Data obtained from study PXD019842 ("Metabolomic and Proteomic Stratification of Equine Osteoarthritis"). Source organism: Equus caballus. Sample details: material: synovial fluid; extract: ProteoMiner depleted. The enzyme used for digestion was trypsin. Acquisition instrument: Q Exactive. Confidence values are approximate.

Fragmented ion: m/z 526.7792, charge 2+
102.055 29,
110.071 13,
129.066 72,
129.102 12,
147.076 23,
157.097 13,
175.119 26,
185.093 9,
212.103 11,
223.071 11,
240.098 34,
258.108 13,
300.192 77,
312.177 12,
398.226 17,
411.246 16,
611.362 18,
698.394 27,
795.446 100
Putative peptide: EQPSSIVHR - near certain, 99%
Modified residues: none; Chemical formula: C44H73N15O15; Calculated mass: 1051.5411 Da; Intensity explained: 76%; Bonds covered: 6 of 8; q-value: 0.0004
What each peak is:
102.055 29 <a1>,
110.071 13 <immonium H>,
129.066 72 <none>,
129.102 12 <none>,
147.076 23 <none>,
157.097 13 <int PS-CO>,
175.119 26 <y1>,
185.093 9 <int PS>,
212.103 11 <none>,
223.071 11 <none>,
240.098 34 <b2-H2O>,
258.108 13 <b2>,
300.192 77 <int SIV>,
312.177 12 <y2>,
398.226 17 <y7^2>,
411.246 16 <y3>,
611.362 18 <y5>,
698.394 27 <y6>,
795.446 100 <y7>